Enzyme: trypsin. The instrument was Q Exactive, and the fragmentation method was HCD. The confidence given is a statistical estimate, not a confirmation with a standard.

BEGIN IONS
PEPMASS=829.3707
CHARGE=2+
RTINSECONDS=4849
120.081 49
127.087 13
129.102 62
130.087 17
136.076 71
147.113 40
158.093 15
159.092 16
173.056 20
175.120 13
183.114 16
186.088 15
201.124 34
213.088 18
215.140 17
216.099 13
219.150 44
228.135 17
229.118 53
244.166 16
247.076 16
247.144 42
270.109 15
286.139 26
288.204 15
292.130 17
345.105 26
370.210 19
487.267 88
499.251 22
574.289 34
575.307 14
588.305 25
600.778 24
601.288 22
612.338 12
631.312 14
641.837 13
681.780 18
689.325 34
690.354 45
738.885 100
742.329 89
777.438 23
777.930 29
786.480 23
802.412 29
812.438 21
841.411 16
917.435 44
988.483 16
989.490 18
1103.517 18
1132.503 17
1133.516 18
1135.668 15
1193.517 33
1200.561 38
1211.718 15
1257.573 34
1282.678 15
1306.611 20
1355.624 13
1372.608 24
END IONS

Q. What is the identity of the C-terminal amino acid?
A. Lysine, symbol K.

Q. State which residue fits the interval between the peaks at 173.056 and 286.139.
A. Between the peaks lies a gap of 113.083, matching leucine or isoleucine (L/I), for which the residue mass is 113.084.

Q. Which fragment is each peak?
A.
| m/z | ion |
|---|---|
| 129.102 | y1-H2O |
| 130.087 | y1-NH3 |
| 147.113 | y1 |
| 159.092 | imm(W) |
| 173.056 | b2 |
| 270.109 | internal DGP |
| 286.139 | b3 |
| 487.267 | y4 |
| 574.289 | y5 |
| 600.778 | y11²⁺ |
| 689.325 | y6 |
| 802.412 | y7 |
| 917.435 | y8 |
| 988.483 | y9 |
| 989.490 | y9 M+1 |
| 1103.517 | y10 |
| 1200.561 | y11 |
| 1257.573 | y12 |
| 1372.608 | y13 |

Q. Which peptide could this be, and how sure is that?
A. GDIDGPDADIDSPGWK (99%)